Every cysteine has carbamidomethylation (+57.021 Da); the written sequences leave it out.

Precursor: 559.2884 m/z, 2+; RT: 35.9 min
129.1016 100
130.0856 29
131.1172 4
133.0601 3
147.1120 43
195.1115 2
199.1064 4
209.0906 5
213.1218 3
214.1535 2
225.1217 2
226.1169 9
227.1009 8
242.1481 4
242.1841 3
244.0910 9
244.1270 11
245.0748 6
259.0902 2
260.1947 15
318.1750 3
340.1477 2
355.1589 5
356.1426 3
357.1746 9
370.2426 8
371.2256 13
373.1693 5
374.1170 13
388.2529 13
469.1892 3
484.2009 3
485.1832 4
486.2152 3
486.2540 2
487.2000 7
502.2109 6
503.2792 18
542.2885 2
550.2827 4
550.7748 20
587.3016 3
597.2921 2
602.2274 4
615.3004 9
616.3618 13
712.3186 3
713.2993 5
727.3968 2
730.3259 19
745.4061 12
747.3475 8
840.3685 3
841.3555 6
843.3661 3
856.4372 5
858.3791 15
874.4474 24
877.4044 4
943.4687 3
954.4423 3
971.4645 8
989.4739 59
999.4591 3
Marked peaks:
147.11,y1 +K
260.19,y2 +L
388.25,y3 +Q
503.28,y4 +D
616.36,y5 +I
745.41,y6 +E
874.45,y7 +E
989.47,y8 +D
244.13,b2 +KD
373.17,b3 +E
502.21,b4 +E
615.30,b5 +I
730.33,b6 +D
858.38,b7 +Q
971.46,b8 +L
129.10,y1-H2O
130.09,y1-NH3
242.18,y2-H2O
370.24,y3-H2O
371.23,y3-NH3
486.25,y4-NH3
727.40,y6-H2O
856.44,y7-H2O
226.12,b2-H2O
227.10,b2-NH3
355.16,b3-H2O
356.14,b3-NH3
484.20,b4-H2O
485.18,b4-NH3
713.30,b6-NH3
840.37,b7-H2O
841.36,b7-NH3
954.44,b8-NH3
587.30,a5
943.47,a8
550.28,parent-H2O++
550.77,parent-NH3++
214.15,internal QL-CO
242.15,internal QL
244.09,internal DQ
245.07,internal DE
259.09,internal EE
357.17,internal IDQ
374.12,internal DEE
486.22,internal EIDQ
487.20,internal DEEI
Proposed sequence: KDEEIDQLK [99%]
Mods: none
Calculated mass: 1116.5663 Da
Precursor error: -3.6 ppm
Intensity explained: 90%
Bonds covered: 8 of 8
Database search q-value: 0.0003
Observed mass: 1116.562 Da

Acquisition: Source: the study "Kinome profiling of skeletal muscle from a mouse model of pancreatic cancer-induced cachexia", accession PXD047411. The sample was prepared from Mus musculus. Conditions of this sample: strain: C57BL/6J; material: quadriceps muscle; extract: multiplexed kinase inhibitor bead enrichment. Proteins were proteolysed with trypsin. Run on Q Exactive HF, fragmented with HCD.